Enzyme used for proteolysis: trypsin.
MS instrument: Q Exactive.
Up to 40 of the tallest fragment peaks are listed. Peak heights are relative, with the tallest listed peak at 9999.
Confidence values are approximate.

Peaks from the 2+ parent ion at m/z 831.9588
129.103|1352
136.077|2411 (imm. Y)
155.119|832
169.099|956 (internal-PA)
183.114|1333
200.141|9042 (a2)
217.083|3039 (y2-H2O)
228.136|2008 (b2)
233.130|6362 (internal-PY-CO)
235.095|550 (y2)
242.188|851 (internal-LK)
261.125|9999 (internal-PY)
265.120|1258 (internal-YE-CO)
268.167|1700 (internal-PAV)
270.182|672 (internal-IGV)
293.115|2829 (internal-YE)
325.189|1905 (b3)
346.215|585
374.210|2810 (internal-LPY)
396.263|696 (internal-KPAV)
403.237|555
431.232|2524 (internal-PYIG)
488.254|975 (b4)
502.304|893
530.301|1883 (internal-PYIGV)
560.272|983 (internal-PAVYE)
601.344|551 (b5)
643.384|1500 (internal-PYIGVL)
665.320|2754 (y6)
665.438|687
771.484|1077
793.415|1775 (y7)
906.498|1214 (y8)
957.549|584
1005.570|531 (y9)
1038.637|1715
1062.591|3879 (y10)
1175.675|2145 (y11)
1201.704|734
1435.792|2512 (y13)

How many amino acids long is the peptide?
Number of residues: 15.

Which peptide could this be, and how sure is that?
NLPYIGVLKPAVYES - 0.99